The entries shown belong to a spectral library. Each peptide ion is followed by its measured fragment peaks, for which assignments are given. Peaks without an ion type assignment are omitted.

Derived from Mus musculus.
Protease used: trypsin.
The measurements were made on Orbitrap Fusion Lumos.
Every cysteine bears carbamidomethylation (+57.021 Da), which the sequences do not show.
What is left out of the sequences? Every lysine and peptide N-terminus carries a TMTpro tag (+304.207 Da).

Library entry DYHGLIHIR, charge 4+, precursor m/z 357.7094
110.0718; 100 [Imm-H]
136.0761; 29 [Imm-Y]
175.1199; 16 [y1]
195.0893; 7 [internal HG]
213.1362; 13 [y3 2+]
223.1567; 6 [internal IH-CO]
251.1525; 5 [internal IH]
269.6766; 4 [y4 2+]
271.1787; 3 [y2-NH3]
282.5098; 2 [y7 3+]
288.2057; 19 [y2]
301.1308; 5 [internal YH]
305.2166; 3 [tag ion]
308.1740; 5 [internal HGL]
354.7343; 3 [y6 2+]
360.6880; 8 [b3 2+]
389.1995; 11 [b4 2+]
408.2359; 3 [y3-NH3]
420.2441; 29 [b1]
423.2640; 6 [y7 2+]
425.2628; 19 [y3]
538.3483; 10 [y4]
555.3122; 4 [a2]
583.3077; 12 [b2]
651.4270; 3 [y5]
708.4566; 12 [y6]
ID confidence: near certain

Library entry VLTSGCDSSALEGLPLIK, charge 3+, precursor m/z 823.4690
183.1499; 18 [internal LP-CO]
211.1458; 14 [internal LP]
243.1357; 10 [internal LE]
305.2144; 12 [tag ion]
387.7770; 10 [y4 2+]
404.2856; 16 [b1]
451.3200; 59 [y1]
517.3693; 24 [b2]
564.4072; 29 [y2]
618.4189; 30 [b3]
677.4880; 12 [y3]
705.4591; 17 [b4]
762.4748; 21 [b5]
774.5461; 100 [y4]
922.4996; 14 [b6]
1037.5304; 24 [b7]
1193.5879; 13 [b9-H2O]
ID confidence: near certain